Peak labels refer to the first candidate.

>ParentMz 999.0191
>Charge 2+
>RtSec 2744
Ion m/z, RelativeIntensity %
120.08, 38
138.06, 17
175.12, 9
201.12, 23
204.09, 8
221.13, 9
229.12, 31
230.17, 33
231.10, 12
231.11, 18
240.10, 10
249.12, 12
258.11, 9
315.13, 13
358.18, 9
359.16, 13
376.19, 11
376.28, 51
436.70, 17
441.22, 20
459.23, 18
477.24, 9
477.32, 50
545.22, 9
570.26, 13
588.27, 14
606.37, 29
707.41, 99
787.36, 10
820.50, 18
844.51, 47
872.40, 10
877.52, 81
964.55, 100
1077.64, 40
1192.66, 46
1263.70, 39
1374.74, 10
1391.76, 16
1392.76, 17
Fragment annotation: 376.28 (y1) | 477.32 (y2) | 606.37 (y3) | 707.41 (y4) | 820.50 (y5) | 877.52 (y6) | 964.55 (y7) | 1077.64 (y8) | 1192.66 (y9) | 1263.70 (y10) | 1391.76 (y11) | 229.12 (b2) | 376.19 (b3) | 477.24 (b4) | 1374.74 (y11-NH3) | 358.18 (b3-H2O) | 459.23 (b4-H2O) | 588.27 (b5-H2O) | 787.36 (b7-H2O) | 201.12 (a2) | 221.13 (internal-FT-CO) | 231.10 (internal-TE) | 231.11 (internal-FT-H2O) | 240.10 (internal-EQ-H2O) | 249.12 (internal-FT) | 258.11 (internal-EQ) | 315.13 (internal-QAD) | 359.16 (internal-TEQ) | 120.08 (immonium F) | 230.17 (whole tag) | 1392.76 (y11 iso1)
Leading candidate: EVFTEQADLSGITETK[TMT6plex]
Confidence: 99%
Mods: a TMT 6/10/11-plex tag on K16 | Molecular formula: C84[13C]4H142N19[15N]O32 | Bond coverage: 14 of 15 | Protein's organism: Mus musculus | Measured neutral mass: 1996.024 Da

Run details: Species of origin: Mus musculus. Conditions of this sample: strain: NOD; fraction: HiRIEF fraction 01. The sample was digested using trypsin. Fragmentation by HCD; spectra measured on Q Exactive HF.